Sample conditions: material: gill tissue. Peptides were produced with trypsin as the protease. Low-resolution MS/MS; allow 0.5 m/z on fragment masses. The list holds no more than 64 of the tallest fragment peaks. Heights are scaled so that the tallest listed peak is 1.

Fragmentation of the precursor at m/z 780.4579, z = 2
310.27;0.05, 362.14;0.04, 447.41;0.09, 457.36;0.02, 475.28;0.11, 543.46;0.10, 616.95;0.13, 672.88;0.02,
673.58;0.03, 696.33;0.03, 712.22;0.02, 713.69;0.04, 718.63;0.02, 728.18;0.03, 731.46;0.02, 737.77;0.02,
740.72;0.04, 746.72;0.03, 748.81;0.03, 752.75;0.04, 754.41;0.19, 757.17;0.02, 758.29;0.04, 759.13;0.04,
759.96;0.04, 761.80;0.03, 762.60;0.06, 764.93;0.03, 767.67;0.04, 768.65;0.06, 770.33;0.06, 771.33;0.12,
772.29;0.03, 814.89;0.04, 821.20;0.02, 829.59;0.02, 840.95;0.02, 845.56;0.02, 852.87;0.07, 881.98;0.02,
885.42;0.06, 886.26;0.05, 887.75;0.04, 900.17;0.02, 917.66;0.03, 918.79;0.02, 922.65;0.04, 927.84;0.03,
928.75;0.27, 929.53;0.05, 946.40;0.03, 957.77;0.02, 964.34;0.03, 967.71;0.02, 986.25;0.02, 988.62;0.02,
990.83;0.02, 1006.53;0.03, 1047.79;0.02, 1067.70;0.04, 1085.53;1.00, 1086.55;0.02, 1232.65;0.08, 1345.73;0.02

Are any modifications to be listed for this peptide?
Negative.

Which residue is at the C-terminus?
Lysine [K].

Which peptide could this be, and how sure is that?
LTLFPTVGADIITAK 99%

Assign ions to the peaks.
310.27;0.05 [b3-H2O], 362.14;0.04 [?], 447.41;0.09 [a4], 457.36;0.02 [b4-H2O], 475.28;0.11 [b4], 543.46;0.10 [y11^2], 616.95;0.13 [y12^2], 672.88;0.02 [?],
673.58;0.03 [?], 696.33;0.03 [?], 712.22;0.02 [?], 713.69;0.04 [?], 718.63;0.02 [?], 728.18;0.03 [?], 731.46;0.02 [y7], 737.77;0.02 [?],
740.72;0.04 [?], 746.72;0.03 [?], 748.81;0.03 [?], 752.75;0.04 [?], 754.41;0.19 [b7-H2O], 757.17;0.02 [?], 758.29;0.04 [?], 759.13;0.04 [?],
759.96;0.04 [?], 761.80;0.03 [?], 762.60;0.06 [?], 764.93;0.03 [?], 767.67;0.04 [?], 768.65;0.06 [?], 770.33;0.06 [y8-H2O], 771.33;0.12 [?],
772.29;0.03 [?], 814.89;0.04 [?], 821.20;0.02 [?], 829.59;0.02 [b8], 840.95;0.02 [?], 845.56;0.02 [?], 852.87;0.07 [?], 881.98;0.02 [?],
885.42;0.06 [?], 886.26;0.05 [?], 887.75;0.04 [?], 900.17;0.02 [?], 917.66;0.03 [?], 918.79;0.02 [?], 922.65;0.04 [?], 927.84;0.03 [?],
928.75;0.27 [?], 929.53;0.05 [?], 946.40;0.03 [?], 957.77;0.02 [?], 964.34;0.03 [?], 967.71;0.02 [?], 986.25;0.02 [?], 988.62;0.02 [y10],
990.83;0.02 [?], 1006.53;0.03 [?], 1047.79;0.02 [?], 1067.70;0.04 [y11-H2O], 1085.53;1.00 [y11], 1086.55;0.02 [y11+i], 1232.65;0.08 [y12], 1345.73;0.02 [y13]

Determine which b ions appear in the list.
b4 and b8.